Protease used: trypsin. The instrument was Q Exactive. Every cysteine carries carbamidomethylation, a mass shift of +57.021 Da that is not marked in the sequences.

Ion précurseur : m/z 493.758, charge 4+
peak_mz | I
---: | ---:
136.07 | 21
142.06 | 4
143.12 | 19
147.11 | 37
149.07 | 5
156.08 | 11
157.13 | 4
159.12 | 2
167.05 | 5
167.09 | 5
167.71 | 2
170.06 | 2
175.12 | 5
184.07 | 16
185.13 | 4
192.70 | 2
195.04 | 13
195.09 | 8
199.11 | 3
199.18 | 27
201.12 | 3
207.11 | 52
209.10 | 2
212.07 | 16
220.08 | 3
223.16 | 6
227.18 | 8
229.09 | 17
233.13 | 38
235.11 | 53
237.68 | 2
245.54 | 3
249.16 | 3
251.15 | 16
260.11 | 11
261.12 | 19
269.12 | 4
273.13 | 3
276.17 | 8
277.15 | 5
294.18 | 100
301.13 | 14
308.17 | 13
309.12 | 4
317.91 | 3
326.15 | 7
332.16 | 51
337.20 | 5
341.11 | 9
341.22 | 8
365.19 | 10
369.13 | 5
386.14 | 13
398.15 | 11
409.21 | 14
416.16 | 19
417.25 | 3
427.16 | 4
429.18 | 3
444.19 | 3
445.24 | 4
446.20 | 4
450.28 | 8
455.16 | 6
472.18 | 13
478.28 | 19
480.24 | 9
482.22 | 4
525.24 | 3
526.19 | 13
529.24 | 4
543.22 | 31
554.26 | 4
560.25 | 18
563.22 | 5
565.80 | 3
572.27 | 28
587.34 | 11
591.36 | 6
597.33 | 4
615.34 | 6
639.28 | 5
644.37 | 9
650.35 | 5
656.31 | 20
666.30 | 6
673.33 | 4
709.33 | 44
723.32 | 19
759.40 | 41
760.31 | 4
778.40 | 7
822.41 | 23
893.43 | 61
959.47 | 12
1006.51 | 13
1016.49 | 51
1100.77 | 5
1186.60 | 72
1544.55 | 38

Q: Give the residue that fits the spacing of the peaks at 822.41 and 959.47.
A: The residue mass of histidine (H) is 137.06, which matches the gap of 137.06.

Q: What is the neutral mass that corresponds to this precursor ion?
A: Subtract 1.00728 from the m/z and multiply the result by 4: 1971.003 Da.

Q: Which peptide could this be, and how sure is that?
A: NNPYALIGLGHLHYDFK
Match confidence: almost certain
Runners-up: none

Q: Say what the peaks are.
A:
  294.18 y2+
  1186.60 y10+
  332.16 internal PYA
  1016.49 y8+
  709.33 y5+
  147.11 y1+
  543.22 b5-NH3+
  572.27 y4+
  822.41 y6+
  136.07 immonium Y
  656.31 b6-NH3+
  416.16 internal HYD
  560.25 b5+
  229.09 b2+
  212.07 b2-NH3+
  409.21 y3+
  472.18 b4-NH3+
  308.17 internal LGH
  959.47 y7+
  365.19 internal GLGH
  480.24 y7++
  276.17 y2-H2O+
  341.22 internal IGLG
  326.15 b3+
  563.22 internal HYDF
  650.35 y11++
  277.15 y2-NH3+
  309.12 b3-NH3+
  529.24 internal LHYD
  445.24 internal PYAL
  554.26 y4-H2O+
  673.33 b6+
  446.20 internal NPYA